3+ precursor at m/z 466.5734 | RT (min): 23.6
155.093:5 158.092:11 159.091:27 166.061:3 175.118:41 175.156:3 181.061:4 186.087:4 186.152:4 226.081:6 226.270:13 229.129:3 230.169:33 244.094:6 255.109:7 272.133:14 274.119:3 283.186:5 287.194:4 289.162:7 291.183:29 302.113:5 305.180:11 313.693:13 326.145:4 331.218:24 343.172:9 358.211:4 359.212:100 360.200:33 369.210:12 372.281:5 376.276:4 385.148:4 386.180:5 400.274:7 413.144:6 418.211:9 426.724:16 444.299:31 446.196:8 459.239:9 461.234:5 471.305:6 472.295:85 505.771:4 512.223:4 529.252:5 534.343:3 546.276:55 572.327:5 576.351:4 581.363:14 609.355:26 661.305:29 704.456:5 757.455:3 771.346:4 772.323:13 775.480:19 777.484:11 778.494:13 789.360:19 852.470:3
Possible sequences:
#1 (tmt)-EIHQDWANR | 99%
Mods: a TMT 6/10/11-plex tag on the N-terminus
Formula: C58[13C]4H93N18[15N]O18
Calculated monoisotopic mass: 1396.7051 Da
Share of listed intensity explained: 72%
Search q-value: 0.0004
Taxon: Homo sapiens
Residues the ladder does not order: none
Peak assignments:
y1 175.118
y2 289.162
y3 360.200
y4 546.276
y5 661.305
y6 789.360
b1 359.212
b2 472.295
b3 609.355
b3^2 305.180
b4^2 369.210
b5^2 426.724
y1-NH3 158.092
y2-NH3 272.133
y3-NH3 343.172
y4-NH3 529.252
y6-H2O 771.346
y6-H2O^2 386.180
b5-NH3^2 418.211
a1 331.218
a2 444.299
a3 581.363
int. AN 186.087
int. QD 244.094
int. DW-CO 274.119
int. DW 302.113
imm W 159.091
tag ion 230.169

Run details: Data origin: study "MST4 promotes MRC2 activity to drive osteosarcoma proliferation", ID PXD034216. Source organism: Homo sapiens. The digesting enzyme was trypsin. Instrument: Orbitrap Fusion; fragmentation: HCD.